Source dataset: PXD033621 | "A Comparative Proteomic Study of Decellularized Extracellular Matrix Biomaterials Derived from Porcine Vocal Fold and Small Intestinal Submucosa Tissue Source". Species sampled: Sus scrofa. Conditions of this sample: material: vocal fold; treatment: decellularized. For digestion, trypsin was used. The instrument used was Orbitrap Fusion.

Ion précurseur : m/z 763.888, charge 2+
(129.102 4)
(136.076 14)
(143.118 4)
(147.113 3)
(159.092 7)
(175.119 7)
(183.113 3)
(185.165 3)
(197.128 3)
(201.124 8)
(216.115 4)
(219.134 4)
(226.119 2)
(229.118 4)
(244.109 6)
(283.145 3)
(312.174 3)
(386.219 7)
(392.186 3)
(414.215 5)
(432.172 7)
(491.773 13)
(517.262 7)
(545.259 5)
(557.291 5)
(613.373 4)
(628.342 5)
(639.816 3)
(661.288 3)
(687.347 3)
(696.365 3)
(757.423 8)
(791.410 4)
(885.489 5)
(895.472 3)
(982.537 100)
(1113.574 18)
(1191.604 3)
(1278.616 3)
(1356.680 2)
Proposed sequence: GIGWMPQGSPEVLR
Confidence: highly likely
Chemical formula: C68H107N19O19S
Monoisotopic mass: 1525.7711 Da
Intensity explained: 74%
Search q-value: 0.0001
Peak identities: 143.118 [a2] | 159.092 [imm W] | 175.119 [y1] | 201.124 [int(EV-CO)] | 216.115 [int(GW-CO)] | 226.119 [int(PQ)] | 229.118 [int(EV)] | 244.109 [int(GW)] | 386.219 [a4] | 414.215 [b4] | 491.773 [y9++] | 517.262 [a5] | 545.259 [b5] | 557.291 [y10++] | 613.373 [y5] | 757.423 [y7] | 885.489 [y8] | 982.537 [y9] | 1113.574 [y10] | 1356.680 [y12]